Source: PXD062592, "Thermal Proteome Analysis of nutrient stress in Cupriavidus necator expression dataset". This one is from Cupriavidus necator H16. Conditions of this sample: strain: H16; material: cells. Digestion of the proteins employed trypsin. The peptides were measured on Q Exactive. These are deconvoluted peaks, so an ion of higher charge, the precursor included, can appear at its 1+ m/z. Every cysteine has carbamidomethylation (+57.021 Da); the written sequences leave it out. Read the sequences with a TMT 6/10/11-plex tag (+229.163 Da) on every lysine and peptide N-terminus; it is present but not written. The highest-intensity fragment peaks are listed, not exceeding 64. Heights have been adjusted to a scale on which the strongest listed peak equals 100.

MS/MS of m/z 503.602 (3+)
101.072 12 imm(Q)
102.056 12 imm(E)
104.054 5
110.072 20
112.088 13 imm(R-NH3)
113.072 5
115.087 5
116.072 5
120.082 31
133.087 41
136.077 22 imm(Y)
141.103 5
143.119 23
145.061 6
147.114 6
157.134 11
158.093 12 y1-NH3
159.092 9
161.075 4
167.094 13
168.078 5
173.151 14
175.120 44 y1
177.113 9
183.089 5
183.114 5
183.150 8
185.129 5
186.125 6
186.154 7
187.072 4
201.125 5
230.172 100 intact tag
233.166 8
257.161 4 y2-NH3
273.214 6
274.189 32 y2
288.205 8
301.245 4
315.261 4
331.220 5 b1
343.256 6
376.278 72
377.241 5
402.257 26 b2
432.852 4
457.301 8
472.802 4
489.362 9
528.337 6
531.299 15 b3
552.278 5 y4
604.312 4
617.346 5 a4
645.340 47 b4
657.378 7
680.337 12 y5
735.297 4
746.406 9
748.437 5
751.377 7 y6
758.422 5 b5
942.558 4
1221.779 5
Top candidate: TAENLAQYDVR (prob. 99%)
Mods: only the fixed ones; Intensity explained: 46%; Cleavages seen: 9 of 10; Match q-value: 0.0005; Source protein: ABC-type transporter, periplasmic component (H16_A0935, Q0KD40); Residues: 145-155; Species: Cupriavidus necator; Observed mass: 1507.784 Da; Residues the ladder does not order: Y8-D9